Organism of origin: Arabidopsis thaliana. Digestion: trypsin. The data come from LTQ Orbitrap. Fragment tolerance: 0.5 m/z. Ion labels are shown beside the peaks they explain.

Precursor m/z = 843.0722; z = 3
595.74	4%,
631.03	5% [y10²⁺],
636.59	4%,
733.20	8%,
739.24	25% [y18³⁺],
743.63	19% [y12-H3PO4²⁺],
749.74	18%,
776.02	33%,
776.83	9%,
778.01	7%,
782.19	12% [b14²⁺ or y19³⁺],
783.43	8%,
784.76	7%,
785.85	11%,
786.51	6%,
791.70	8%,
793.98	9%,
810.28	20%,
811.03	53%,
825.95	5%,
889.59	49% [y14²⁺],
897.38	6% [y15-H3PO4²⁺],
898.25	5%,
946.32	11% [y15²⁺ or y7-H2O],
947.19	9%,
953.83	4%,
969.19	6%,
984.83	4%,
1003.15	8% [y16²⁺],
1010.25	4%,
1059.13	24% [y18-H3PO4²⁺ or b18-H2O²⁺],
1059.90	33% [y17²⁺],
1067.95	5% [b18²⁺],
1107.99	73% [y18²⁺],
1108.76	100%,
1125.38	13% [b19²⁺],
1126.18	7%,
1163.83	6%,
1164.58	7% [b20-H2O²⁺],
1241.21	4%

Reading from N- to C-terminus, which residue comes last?
Y = tyrosine.

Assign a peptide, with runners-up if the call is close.
ALQPLLNPPRS[Phospho]APQT[Phospho]PHRNPY [90%]